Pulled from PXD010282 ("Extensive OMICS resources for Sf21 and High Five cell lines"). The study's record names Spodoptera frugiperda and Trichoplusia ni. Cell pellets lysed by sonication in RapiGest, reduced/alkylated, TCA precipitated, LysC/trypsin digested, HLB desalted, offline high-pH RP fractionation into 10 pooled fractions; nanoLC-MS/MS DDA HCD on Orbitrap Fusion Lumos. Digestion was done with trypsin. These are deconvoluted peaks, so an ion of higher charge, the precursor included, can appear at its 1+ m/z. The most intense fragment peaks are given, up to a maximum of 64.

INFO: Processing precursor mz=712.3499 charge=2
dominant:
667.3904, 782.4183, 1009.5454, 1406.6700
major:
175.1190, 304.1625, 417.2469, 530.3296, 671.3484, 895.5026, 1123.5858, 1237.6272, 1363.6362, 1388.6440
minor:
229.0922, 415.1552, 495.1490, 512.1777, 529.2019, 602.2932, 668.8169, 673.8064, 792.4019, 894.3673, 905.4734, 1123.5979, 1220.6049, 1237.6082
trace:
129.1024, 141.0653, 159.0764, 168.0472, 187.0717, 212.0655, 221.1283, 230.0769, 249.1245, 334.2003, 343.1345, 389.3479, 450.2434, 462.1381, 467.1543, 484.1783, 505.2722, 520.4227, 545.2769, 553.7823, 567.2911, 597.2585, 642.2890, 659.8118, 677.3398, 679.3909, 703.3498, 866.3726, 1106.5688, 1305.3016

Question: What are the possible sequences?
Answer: AN[Deamidated]NNNIDHLLER 0.95

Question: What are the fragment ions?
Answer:
782.42: y6+
667.39: y5+
1009.55: y8+
895.50: y7+
417.25: y3+
175.12: y1+
1237.63: y10+
530.33: y4+
304.16: y2+
1123.59: y9+
1220.60: y10-NH3+
512.18: b5-NH3+
894.37: b8+
229.09: internal-NN
529.20: b5+
415.16: b4+
866.37: a8+
553.78: y9-NH3++
343.13: internal-NNN
187.07: b2+
505.27: y8++
159.08: a2+
642.29: b6+
703.35: p-H2O++
1106.57: y9-NH3+
230.08: internal-N[Deamidated]N

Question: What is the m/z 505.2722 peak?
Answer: Ion y8++ is the peak at m/z 505.2722: the last 8 residues (NIDHLLER), charge 2+.

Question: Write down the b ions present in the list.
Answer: b2, b4, b5, b6 and b8.